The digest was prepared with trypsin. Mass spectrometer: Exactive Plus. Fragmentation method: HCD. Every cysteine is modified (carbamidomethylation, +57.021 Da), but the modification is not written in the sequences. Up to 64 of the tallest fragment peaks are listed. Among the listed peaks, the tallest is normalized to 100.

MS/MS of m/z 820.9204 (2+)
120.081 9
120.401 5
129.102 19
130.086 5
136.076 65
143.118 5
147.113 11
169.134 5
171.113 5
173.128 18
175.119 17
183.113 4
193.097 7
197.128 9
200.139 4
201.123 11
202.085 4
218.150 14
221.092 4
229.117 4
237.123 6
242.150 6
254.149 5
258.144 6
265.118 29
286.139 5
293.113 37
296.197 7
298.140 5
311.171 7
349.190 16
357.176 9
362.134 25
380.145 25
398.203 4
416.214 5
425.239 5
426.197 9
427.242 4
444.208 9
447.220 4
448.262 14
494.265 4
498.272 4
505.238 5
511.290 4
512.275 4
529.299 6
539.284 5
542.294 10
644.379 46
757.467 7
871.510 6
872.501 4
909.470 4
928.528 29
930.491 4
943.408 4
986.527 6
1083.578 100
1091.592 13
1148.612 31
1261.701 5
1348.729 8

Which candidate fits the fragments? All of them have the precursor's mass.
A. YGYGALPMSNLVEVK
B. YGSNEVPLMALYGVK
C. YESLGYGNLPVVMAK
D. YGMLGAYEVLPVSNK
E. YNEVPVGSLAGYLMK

Option C: YESLGYGNLPVVMAK.

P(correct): 99%
Annotated peaks: 147.113 -> y1, 218.150 -> y2, 349.190 -> y3, 448.262 -> y4, 644.379 -> y6, 757.467 -> y7, 871.510 -> y8, 928.528 -> y9, 1091.592 -> y10, 1148.612 -> y11, 1261.701 -> y12, 1348.729 -> y13, 293.113 -> b2, 380.145 -> b3, 129.102 -> y1-18, 130.086 -> y1-17, 200.139 -> y2-18, 201.123 -> y2-17, 362.134 -> b3-18, 265.118 -> a2, 143.118 -> int(LG-28), 169.134 -> int(PV-28), 171.113 -> int(LG), 193.097 -> int(GY-28), 197.128 -> int(PV), 221.092 -> int(GY), 258.144 -> int(SLG), 296.197 -> int(PVV), 498.272 -> int(PVVMA), 136.076 -> Y immonium